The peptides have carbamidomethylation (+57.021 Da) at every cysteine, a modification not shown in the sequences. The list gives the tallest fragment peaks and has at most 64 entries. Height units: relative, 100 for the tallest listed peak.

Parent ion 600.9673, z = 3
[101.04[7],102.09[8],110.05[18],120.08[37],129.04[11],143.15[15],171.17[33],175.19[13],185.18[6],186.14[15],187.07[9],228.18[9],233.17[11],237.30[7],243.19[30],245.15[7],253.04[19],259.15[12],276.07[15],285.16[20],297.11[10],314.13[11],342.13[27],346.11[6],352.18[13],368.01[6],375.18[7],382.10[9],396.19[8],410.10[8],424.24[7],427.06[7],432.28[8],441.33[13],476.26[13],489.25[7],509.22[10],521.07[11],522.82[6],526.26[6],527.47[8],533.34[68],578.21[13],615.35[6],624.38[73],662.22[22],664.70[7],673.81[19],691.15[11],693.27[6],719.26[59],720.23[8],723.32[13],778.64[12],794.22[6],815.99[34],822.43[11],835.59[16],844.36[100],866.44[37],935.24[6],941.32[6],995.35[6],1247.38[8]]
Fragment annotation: 175.19 is y1 +R, 276.07 is y2 +T, 375.18 is y3 +V, 476.26 is y4 +T, 533.34 is y5 +G, 662.22 is y6 +E, 719.26 is y7 +G, 866.44 is y8 +F, 995.35 is y9 +E, 1247.38 is y11 +HD, 624.38 is y11++, 673.81 is y12++ +V, 723.32 is y13++ +V, 815.99 is y15++ +GQ, 844.36 is y16++ +G, 171.17 is b2 +LG, 228.18 is b3 +G, 691.15 is b7, 346.11 is b7++, 259.15 is y2-NH3, 489.25 is y9-H2O++, 615.35 is y11-H2O++, 835.59 is y16-H2O++, 143.15 is a2, 526.26 is a6, 110.05 is Imm-H, 120.08 is Imm-F, 720.23 is y7 13C
Candidates: {"LGGQVVHDEFGEGTVTR": 0.99}
PTMs: none
Chemical formula: C77H121N23O27
Precursor error: -0.1 ppm
Intensity explained: 64%
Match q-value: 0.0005
Measured neutral mass: 1799.880 Da
Order not shown by the fragments: none

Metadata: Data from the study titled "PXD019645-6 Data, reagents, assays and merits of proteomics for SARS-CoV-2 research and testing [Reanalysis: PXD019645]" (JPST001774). Cleavage enzyme: trypsin. Spectrometer: Orbitrap Fusion Lumos. Expect fragment mass errors of up to 0.5 m/z.